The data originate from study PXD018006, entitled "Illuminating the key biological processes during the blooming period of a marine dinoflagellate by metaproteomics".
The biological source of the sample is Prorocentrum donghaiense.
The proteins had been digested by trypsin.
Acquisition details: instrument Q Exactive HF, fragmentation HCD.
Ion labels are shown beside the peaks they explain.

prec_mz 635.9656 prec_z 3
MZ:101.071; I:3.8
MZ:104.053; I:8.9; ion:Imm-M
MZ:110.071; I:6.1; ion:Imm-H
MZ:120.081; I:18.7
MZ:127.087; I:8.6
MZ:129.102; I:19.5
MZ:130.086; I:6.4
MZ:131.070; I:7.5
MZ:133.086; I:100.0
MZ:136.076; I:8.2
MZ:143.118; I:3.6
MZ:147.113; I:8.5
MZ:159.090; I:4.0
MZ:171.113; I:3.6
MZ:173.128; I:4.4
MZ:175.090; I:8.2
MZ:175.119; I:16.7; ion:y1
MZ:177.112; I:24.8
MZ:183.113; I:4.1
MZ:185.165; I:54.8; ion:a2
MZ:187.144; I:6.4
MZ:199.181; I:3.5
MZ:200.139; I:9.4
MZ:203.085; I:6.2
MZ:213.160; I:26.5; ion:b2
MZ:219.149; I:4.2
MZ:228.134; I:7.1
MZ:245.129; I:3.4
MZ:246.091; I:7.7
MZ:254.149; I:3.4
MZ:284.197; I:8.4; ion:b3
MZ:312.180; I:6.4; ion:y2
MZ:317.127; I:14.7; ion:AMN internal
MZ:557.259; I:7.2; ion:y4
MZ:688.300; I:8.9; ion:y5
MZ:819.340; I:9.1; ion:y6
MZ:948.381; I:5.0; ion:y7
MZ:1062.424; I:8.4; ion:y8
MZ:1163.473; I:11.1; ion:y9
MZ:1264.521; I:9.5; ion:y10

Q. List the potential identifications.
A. {"LVAMNLTTNEMMNMHR": "confident, 99%"}

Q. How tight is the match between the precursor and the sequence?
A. Computed m/z 635.9649, giving +1.1 ppm error.

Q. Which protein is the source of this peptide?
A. Palmitoyltransferase (PCOR1329_LOCUS29847, A0ABN9SIM0, Prorocentrum cordatum), residues 799 to 814.

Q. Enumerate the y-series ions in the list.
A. y1, y2, y4, y5, y6, y7, y8, y9 and y10.

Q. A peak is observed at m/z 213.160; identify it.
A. Peak at m/z 213.160, assigned b2: the first 2 residues (LV), charge 1+.